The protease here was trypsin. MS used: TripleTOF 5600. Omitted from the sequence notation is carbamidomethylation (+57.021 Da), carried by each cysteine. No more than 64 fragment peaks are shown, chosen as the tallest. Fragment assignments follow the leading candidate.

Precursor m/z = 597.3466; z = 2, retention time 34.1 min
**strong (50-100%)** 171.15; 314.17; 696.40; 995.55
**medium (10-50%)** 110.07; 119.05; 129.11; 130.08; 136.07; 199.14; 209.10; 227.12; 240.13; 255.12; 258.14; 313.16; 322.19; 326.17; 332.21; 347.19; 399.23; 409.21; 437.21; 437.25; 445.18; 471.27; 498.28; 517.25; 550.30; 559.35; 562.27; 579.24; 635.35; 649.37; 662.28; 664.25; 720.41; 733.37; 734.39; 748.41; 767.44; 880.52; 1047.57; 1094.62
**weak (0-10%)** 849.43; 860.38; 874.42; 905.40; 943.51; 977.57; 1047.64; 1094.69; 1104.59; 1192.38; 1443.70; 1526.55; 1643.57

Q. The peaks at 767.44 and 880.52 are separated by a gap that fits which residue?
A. Taking the difference yields 113.08, in agreement with leucine or isoleucine (L/I), residue mass 113.08.

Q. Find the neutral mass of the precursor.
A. Mass (neutral) 1192.679 Da, computed as (m/z − 1.00728) × 2.

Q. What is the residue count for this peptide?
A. Its length is 11 residues.

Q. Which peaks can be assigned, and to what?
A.
347.19: y3
559.35: y5
696.40: y6
767.44: y7
880.52: y8
995.55: y9
498.28: y9^2
1094.62: y10
199.14: b2
314.17: b3
635.35: b6
1047.57: b10
322.19: int(LAH)
399.23: int(VDLA)
437.21: int(DLAH)
110.07: Imm-H

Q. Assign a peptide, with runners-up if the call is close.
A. VVDLAHIVAEK
Certainty: 0.99